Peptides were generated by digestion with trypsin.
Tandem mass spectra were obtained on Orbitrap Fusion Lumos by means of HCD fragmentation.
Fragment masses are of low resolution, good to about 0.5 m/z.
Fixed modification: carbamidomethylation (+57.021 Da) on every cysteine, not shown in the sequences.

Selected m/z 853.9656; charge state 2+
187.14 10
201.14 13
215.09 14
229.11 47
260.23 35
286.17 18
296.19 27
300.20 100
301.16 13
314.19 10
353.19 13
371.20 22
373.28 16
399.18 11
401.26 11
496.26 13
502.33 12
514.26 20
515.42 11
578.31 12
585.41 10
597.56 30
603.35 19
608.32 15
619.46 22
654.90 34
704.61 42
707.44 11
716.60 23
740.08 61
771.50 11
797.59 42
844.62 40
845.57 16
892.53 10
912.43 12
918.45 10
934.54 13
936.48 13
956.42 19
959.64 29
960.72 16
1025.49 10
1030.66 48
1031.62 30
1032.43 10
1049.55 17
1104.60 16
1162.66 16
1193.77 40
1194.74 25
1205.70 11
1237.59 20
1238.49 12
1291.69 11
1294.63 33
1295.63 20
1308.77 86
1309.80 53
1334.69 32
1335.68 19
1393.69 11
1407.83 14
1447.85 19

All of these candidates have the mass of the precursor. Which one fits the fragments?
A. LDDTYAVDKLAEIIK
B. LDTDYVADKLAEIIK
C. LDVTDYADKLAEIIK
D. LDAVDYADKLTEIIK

Answer: D
b and y ions matched in the spectrum: 11 for A, 12 for B, 11 for C and 26 for D.

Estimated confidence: very strong, 99%
Peak assignments: y2 = 260.23; y3 = 373.28; y4 = 502.33; y5 = 603.35; y6 = 716.60; y7 = 844.62; y8 = 959.64; y9 = 1030.66; y10 = 1193.77; y10(2+) = 597.56; y11 = 1308.77; y11(2+) = 654.90; y12 = 1407.83; y12(2+) = 704.61; y13(2+) = 740.08; y14(2+) = 797.59; b2 = 229.11; b3 = 300.20; b4 = 399.18; b5 = 514.26; b10 = 1104.60; b11 = 1205.70; b12 = 1334.69; b13 = 1447.85; y5-H2O = 585.41; y11-NH3 = 1291.69; b5-H2O = 496.26; a2 = 201.14; a4 = 371.20; y7 isotope = 845.57; y8 isotope = 960.72; y9 isotope = 1031.62; y10 isotope = 1194.74; y11 isotope = 1309.80; b12 isotope = 1335.68